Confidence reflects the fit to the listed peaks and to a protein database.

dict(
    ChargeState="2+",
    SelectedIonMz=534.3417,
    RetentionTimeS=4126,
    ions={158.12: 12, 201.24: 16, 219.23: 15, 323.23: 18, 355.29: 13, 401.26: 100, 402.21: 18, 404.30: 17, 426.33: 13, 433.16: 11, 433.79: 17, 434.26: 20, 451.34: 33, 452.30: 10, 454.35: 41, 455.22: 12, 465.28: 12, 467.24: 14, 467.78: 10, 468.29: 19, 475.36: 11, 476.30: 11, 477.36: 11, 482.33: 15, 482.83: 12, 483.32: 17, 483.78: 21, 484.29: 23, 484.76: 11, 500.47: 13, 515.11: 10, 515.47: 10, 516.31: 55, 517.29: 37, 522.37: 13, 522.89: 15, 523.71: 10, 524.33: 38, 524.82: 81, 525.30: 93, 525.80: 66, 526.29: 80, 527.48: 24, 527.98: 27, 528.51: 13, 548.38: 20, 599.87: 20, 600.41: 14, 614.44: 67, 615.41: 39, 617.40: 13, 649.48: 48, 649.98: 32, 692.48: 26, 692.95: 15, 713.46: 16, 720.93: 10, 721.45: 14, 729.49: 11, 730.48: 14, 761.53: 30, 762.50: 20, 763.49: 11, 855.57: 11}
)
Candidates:
- VLAAVYK[+304.2054] (prob. 95%)
Elemental formula: C44[13C]7H86N11[15N]O12; Measured neutral mass: 1066.669 Da; Residues the ladder does not order: V1-L2
Assigned peaks:
- b(4), 355.29
- y(1), 451.34
- y(1) isotope, 452.30
- b(5), 454.35
- b(5) isotope, 455.22
- parent-H2O^2, 525.30
- y(2), 614.44
- b(6), 617.40
- y(3), 713.46
- y(5), 855.57

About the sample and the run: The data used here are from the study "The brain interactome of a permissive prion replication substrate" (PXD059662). The sample material stems from Mus musculus. Sample details: material: brain; treatment: in vivo formaldehyde crosslinking (transcardiac perfusion); extract: anti-PrP immunoprecipitation eluate (HuM-D18 Fab), tryptic peptides. The peptides result from digestion with trypsin. Measured on Orbitrap Fusion (CID). Fragments were measured at unit resolution, so match them within 0.5 m/z.